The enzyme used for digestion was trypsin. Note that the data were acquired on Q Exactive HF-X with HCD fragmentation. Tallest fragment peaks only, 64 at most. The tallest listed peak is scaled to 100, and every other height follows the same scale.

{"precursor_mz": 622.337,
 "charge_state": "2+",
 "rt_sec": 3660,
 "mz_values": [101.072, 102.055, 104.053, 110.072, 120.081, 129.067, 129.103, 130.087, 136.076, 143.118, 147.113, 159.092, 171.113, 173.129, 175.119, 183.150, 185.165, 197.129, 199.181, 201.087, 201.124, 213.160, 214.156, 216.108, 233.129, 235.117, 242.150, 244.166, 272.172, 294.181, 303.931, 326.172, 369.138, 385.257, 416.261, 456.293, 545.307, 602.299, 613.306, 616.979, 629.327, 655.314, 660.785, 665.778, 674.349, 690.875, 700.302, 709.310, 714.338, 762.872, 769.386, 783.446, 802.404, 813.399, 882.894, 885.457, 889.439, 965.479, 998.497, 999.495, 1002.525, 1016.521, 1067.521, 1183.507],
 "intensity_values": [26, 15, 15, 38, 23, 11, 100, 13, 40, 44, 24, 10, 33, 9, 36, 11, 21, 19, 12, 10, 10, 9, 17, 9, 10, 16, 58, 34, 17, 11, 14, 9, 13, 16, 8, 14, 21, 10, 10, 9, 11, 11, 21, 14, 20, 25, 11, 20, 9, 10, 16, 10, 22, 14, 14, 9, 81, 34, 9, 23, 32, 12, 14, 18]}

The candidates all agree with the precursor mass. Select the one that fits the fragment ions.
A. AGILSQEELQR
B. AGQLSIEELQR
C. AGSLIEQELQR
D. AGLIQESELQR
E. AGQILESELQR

The answer is A, AGILSQEELQR. Matched ions (b and y): 9 for A, 5 for B, 5 for C, 7 for D and 4 for E.

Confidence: 0.99
Annotated peaks: {"101.07": "a2", "102.06": "imm. E", "129.07": "b2", "175.12": "y1", "214.16": "a3", "242.15": "b3", "416.26": "y3", "545.31": "y4", "674.35": "y5", "802.40": "y6", "889.44": "y7", "1002.53": "y8"}